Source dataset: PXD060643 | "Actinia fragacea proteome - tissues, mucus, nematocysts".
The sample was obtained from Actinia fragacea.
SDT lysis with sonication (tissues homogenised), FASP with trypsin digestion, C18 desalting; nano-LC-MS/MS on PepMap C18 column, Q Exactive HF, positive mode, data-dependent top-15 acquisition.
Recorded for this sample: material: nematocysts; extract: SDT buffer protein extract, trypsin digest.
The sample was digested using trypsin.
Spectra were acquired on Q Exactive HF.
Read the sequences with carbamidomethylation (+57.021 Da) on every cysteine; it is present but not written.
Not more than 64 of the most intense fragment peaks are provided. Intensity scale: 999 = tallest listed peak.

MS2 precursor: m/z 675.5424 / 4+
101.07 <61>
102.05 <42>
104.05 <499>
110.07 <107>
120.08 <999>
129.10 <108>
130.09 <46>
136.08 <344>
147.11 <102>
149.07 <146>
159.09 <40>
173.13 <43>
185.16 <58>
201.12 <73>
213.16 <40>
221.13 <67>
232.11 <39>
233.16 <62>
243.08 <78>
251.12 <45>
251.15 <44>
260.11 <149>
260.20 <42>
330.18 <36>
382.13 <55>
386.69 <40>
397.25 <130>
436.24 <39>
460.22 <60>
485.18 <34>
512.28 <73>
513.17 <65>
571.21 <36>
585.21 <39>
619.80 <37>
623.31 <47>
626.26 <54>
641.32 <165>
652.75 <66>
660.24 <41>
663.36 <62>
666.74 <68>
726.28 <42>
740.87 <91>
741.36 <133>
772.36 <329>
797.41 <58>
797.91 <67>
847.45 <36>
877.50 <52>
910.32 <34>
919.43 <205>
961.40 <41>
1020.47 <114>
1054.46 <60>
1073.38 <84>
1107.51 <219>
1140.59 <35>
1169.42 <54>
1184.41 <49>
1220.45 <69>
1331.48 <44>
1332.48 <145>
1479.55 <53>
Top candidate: MQEDYDHSYYFISTFMEDHIK [0.99]
Bond coverage: 13 of 20; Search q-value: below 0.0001; Protein match: S-formylglutathione hydrolase (LOC116303122, A0A6P8IPS6); Residues: 253-273
Marked peaks: 147.11 -> y1+ | 260.20 -> y2+ | 397.25 -> y3+ | 512.28 -> y4+ | 641.32 -> y5+ | 772.36 -> y6+ | 386.69 -> y6++ | 919.43 -> y7+ | 460.22 -> y7++ | 1020.47 -> y8+ | 1107.51 -> y9+ | 260.11 -> b2+ | 1169.42 -> b9+ | 585.21 -> b9++ | 1332.48 -> b10+ | 666.74 -> b10++ | 1479.55 -> b11+ | 129.10 -> y1-H2O+ | 130.09 -> y1-NH3+ | 623.31 -> y5-H2O+ | 243.08 -> b2-NH3+ | 232.11 -> a2+ | 173.13 -> int. IS-CO | 201.12 -> int. IS | 251.15 -> int. HI | 382.13 -> int. EDH | 513.17 -> int. MEDH | 101.07 -> imm(Q) | 102.05 -> imm(E) | 104.05 -> imm(M) | 110.07 -> imm(H) | 120.08 -> imm(F) | 136.08 -> imm(Y)